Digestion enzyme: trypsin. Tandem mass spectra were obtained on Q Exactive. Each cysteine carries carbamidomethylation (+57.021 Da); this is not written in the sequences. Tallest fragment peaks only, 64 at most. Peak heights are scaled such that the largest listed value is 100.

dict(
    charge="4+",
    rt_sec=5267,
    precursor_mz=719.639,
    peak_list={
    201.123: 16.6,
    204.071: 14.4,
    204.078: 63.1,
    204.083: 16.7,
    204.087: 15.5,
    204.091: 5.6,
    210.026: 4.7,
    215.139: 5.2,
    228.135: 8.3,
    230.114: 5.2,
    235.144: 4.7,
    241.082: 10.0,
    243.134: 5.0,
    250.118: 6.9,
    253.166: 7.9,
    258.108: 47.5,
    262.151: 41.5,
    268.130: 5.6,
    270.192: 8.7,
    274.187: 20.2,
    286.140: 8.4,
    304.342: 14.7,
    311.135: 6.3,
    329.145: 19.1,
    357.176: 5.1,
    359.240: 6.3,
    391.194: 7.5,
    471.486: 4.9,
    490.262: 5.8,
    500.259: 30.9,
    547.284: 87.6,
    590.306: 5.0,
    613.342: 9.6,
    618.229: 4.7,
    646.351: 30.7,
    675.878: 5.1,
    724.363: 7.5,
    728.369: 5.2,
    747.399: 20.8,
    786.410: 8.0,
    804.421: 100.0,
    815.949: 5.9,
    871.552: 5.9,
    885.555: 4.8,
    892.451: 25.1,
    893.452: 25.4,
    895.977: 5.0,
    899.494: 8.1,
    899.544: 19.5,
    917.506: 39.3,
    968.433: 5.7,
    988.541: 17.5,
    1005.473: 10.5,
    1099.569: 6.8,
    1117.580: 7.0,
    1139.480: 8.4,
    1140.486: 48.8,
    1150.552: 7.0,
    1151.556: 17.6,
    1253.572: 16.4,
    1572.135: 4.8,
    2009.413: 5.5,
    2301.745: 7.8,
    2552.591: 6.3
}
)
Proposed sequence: IRKPSVFAPSPTSYVQEALGTVGVESR (confidence 0.99)
PTMs: none
Intensity explained: 55%
Bonds covered: 13 of 26
Observed mass: 2874.527 Da
Order not fixed by the main ion series: I1-R2, K3-A8, P9-V15, S26-R27
Matched peaks: 201.123 -> TV internal, 228.135 -> VQ internal, 230.114 -> QE-28 internal, 253.166 -> b2-17, 258.108 -> QE internal, 262.151 -> y2, 268.130 -> SPT-18 internal, 270.192 -> b2, 286.140 -> SPT internal, 311.135 -> QEA-18 internal, 329.145 -> QEA internal, 357.176 -> VQE internal, 391.194 -> y3, 490.262 -> y4, 547.284 -> y5, 646.351 -> y6, 675.878 -> b13-18(2+), 747.399 -> y7, 786.410 -> y8-18, 804.421 -> y8, 815.949 -> b15(2+), 871.552 -> a8, 899.494 -> y9-18, 899.544 -> b8, 917.506 -> y9, 988.541 -> y10, 1099.569 -> y11-18, 1117.580 -> y11